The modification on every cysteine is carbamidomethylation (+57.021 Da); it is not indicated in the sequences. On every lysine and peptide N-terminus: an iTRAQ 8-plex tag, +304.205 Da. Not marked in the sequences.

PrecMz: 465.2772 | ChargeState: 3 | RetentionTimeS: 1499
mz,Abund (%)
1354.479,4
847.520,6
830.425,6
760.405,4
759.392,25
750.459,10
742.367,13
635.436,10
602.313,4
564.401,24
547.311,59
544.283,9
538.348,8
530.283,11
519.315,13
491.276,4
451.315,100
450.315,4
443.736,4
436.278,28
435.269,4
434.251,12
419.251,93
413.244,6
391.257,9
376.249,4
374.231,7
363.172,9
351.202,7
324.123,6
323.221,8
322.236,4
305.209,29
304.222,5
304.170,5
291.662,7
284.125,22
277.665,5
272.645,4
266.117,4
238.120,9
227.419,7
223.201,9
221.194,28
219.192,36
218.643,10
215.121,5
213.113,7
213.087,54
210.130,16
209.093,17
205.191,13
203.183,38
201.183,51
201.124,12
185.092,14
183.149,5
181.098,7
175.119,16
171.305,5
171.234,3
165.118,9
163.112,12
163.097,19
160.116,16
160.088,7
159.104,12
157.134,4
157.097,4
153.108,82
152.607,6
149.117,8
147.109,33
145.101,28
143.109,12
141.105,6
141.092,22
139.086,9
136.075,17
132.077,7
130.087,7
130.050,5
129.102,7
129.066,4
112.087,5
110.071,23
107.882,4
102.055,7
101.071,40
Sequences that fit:
  NQPDALK (confidence 99%)
Modified residues: only the fixed ones
Error: -6.4 ppm
Intensity explained: 34%
Residues the ladder does not order: none
Labelled peaks:
| m/z | ion |
|---|---|
| 101.071 | imm. Q |
| 284.125 | int(PDA) |
| 305.209 | whole tag |
| 391.257 | a1 |
| 419.251 | b1 |
| 451.315 | y1 |
| 519.315 | a2 |
| 530.283 | b2-NH3 |
| 547.311 | b2 |
| 564.401 | y2 |
| 635.436 | y3 |
| 742.367 | b4-NH3 |
| 750.459 | y4 |
| 759.392 | b4 |
| 830.425 | b5 |
| 847.520 | y5 |

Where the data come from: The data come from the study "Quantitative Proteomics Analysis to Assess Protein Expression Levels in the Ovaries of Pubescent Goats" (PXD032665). Sampled organism(s): Capra hircus. Recorded for this sample: strain: Anhui white goat; material: ovary; itraq mix: prepubertal and pubertal ovaries. Protease: trypsin. The mass spectrometer was Q Exactive HF.